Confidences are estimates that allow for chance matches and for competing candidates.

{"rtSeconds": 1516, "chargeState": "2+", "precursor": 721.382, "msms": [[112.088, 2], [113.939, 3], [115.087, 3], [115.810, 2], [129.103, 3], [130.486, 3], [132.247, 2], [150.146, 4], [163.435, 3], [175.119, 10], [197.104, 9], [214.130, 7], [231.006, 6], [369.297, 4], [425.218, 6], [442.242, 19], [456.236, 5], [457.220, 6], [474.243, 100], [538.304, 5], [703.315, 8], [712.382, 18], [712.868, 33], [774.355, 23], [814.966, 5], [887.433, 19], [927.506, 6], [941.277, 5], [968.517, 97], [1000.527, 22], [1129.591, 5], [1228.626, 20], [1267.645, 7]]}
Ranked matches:
  GRVEIIANDQGNR (prob. 50%)
  GRVEILANDQGNR (prob. 50%)
The sequence fits with Ile and with Leu.
Precursor neutral mass: 1440.749 Da
Annotated peaks (first sequence):
y1: 175.119
y4: 474.243
y6: 703.315
y7: 774.355
y8: 887.433
y9: 1000.527
y11: 1228.626
b2: 214.130
b4: 442.242
b9: 968.517
b12: 1267.645
y4-H2O: 456.236
y4-NH3: 457.220
b2-NH3: 197.104
b4-NH3: 425.218
b5-NH3: 538.304
p-H2O^2: 712.382
p-NH3^2: 712.868
imm R-NH3: 112.088

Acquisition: The biological material was derived from Homo sapiens. Fragment ions were generated by HCD.